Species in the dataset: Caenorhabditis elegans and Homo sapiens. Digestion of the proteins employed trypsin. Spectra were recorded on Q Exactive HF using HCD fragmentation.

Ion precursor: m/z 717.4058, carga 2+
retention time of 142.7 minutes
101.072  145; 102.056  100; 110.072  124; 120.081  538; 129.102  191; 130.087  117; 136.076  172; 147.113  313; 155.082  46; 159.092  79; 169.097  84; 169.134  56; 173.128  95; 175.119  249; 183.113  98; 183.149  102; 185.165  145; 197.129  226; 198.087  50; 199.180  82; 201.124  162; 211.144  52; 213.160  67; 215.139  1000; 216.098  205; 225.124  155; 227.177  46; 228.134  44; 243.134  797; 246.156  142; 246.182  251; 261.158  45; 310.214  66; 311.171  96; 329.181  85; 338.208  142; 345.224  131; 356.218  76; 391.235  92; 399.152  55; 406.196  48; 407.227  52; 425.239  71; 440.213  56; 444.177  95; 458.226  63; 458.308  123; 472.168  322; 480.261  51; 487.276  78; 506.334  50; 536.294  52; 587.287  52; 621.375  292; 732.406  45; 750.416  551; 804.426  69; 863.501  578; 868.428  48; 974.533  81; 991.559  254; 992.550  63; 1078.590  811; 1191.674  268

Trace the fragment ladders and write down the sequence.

The precursor at m/z 717.4058, charge 2+, has a neutral mass of 1432.797 Da.

The y ladder begins at 19.018 (water plus a proton) and is read from the C-terminus:
y1 175.119: +156.101 = R
y2 246.156: +71.037 = A
y3 345.224: +99.068 = V
y4 458.308: +113.084 = L/I
y5 621.375: +163.067 = Y
y6 750.416: +129.041 = E
y7 863.501: +113.085 = L/I
y8 991.559: +128.058 = Q
y9 1078.590: +87.031 = S
y10 1191.674: +113.084 = L/I
Last y ion to whole peptide (MH+): 242.13 = a gap consistent with E + L/I, or K + N

b series, N-terminal residue first, counted from a proton (1.007):
b2 243.134: +242.127 = a gap consistent with E + L/I, or K + N
b3 356.218: +113.084 = L/I

Sequence with mass gaps: [gap 242.127]LSQLEYLVAR. Leu and Ile weigh the same, so both are written L.

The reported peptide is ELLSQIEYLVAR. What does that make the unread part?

242.127 Da is EL, whose residues add up to 242.127.
Total: 1432.793 Da calculated, 1432.797 Da from the precursor.

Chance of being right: 0.99
Marked peaks: 101.072 -> imm. Q; 102.056 -> a1; 136.076 -> imm. Y; 173.128 -> internal-LS-CO; 175.119 -> y1; 183.113 -> internal-LS-H2O; 185.165 -> internal-LV-CO; 198.087 -> internal-SQ-H2O; 199.180 -> internal-LL-CO; 201.124 -> internal-LS; 213.160 -> internal-LV; 215.139 -> a2; 216.098 -> internal-SQ; 225.124 -> b2-H2O; 227.177 -> internal-LL; 243.134 -> b2; 246.156 -> y2; 311.171 -> internal-LSQ-H2O; 329.181 -> internal-LSQ; 338.208 -> b3-H2O; 345.224 -> y3; 356.218 -> b3; 406.196 -> internal-IEY; 425.239 -> b4-H2O; 458.226 -> internal-SQIE; 458.308 -> y4; 487.276 -> y8-H2O++; 621.375 -> y5; 732.406 -> y6-H2O; 750.416 -> y6; 863.501 -> y7; 974.533 -> y8-NH3; 991.559 -> y8; 1078.590 -> y9; 1191.674 -> y10